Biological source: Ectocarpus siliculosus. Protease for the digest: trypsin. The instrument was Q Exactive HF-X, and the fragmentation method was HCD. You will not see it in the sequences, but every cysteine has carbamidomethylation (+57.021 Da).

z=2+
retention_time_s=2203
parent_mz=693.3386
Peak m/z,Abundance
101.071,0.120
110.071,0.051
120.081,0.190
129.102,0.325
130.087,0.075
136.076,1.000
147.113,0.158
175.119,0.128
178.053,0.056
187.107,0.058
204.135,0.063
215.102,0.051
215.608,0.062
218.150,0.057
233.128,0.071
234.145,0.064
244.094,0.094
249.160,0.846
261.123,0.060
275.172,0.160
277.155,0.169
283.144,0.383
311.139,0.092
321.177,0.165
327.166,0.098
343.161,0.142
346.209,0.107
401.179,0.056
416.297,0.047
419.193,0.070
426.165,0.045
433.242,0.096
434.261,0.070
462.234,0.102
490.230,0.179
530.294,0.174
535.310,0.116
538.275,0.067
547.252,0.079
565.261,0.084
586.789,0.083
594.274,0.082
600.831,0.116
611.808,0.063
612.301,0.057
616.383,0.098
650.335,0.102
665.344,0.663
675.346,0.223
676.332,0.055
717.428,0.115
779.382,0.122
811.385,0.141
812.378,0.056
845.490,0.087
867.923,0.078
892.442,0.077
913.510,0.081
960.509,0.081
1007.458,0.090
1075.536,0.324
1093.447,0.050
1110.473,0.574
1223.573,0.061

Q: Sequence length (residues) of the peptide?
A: Residue count: 11.

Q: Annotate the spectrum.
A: y1+ = 175.12, y3+ = 416.30, y5+ = 616.38, y6+ = 717.43, y7+ = 845.49, y8+ = 960.51, y9+ = 1075.54, y9++ = 538.28, y10++ = 611.81, b2+ = 311.14, b3+ = 426.17, a2+ = 283.14, immonium Q = 101.07, immonium F = 120.08, immonium Y = 136.08

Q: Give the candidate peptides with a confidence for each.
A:
  YFDDQTAEIKR (prob. 99%)

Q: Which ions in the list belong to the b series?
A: b2 and b3.

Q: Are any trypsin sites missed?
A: 1, after K10.

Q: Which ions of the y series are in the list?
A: y1, y3, y5, y6, y7, y8, y9 and y10.